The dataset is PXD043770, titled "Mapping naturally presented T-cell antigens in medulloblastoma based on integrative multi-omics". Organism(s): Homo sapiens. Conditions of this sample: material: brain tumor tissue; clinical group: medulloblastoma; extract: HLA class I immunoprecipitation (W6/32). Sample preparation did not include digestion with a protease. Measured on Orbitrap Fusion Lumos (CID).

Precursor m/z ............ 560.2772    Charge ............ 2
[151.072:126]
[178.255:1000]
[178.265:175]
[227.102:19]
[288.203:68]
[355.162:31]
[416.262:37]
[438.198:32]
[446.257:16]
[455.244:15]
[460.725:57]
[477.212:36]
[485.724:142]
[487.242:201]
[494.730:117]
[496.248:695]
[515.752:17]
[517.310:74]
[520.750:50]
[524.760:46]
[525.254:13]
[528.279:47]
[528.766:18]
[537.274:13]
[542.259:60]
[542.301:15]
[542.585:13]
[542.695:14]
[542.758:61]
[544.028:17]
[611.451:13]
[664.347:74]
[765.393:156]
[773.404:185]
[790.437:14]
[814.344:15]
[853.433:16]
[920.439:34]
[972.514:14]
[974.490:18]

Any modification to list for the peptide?
Yes, it bears oxidation on M6.

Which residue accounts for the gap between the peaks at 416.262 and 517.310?
The difference is 101.048, which corresponds to threonine (T), residue mass 101.048.

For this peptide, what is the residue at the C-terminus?
L/I, that is, leucine or isoleucine.

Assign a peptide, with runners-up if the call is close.
AGPETM[+15.9949]TQRL (prob. 0.99)

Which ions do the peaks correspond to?
internal PE: 227.102
y2: 288.203
b4: 355.162
y3: 416.262
b5-H2O: 438.198
b9-H2O²⁺: 485.724
y8-H2O²⁺: 487.242
b9²⁺: 494.730
y8²⁺: 496.248
y9-H2O²⁺: 515.752
y4: 517.310
y9²⁺: 524.760
p-CH4SO²⁺: 528.279
y5: 664.347
y6: 765.393
b8-H2O: 814.344

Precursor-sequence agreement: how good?
By calculation the m/z is 560.2768, which means an error of +0.7 ppm.

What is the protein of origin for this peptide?
Adenylate kinase isoenzyme 1 (AK1, P00568), residues 120 to 129.

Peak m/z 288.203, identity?
m/z 288.203 represents y2, namely the last 2 residues (RL), charge 1+.